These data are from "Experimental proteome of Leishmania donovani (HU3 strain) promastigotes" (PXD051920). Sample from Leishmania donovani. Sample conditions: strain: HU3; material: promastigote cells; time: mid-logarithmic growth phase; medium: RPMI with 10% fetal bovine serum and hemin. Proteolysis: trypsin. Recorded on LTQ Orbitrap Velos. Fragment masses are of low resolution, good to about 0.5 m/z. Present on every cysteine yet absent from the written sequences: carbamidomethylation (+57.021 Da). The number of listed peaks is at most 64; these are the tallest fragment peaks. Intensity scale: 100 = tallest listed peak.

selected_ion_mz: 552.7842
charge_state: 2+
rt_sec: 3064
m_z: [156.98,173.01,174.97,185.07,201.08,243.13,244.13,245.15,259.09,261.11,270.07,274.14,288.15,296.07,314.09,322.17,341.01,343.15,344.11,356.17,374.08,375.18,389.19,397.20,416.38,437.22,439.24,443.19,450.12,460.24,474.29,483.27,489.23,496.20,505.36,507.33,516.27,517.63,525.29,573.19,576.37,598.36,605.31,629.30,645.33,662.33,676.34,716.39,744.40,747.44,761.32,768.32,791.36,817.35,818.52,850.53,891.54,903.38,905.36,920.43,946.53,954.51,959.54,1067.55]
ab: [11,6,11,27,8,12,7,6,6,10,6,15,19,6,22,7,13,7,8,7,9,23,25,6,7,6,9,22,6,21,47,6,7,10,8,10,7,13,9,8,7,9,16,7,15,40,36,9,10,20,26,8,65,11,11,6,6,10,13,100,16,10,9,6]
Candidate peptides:
1. AIEEDSATLR 99%
Mods: none; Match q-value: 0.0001; Taxon: Leishmania donovani; Neutral mass: 1103.554 Da; Stretches of unproven order: A1-I2
Annotation: 156.98 (y1-H2O or a2) | 174.97 (y1) | 185.07 (b2) | 270.07 (y2-H2O) | 274.14 (y5++) | 288.15 (y2) | 296.07 (b3-H2O) | 314.09 (b3) | 389.19 (y3) | 443.19 (b4) | 460.24 (y4) | 645.33 (b6 or y6-NH3) | 662.33 (y6) | 716.39 (b7) | 791.36 (y7) | 817.35 (b8) | 903.38 (y8-NH3) | 920.43 (y8)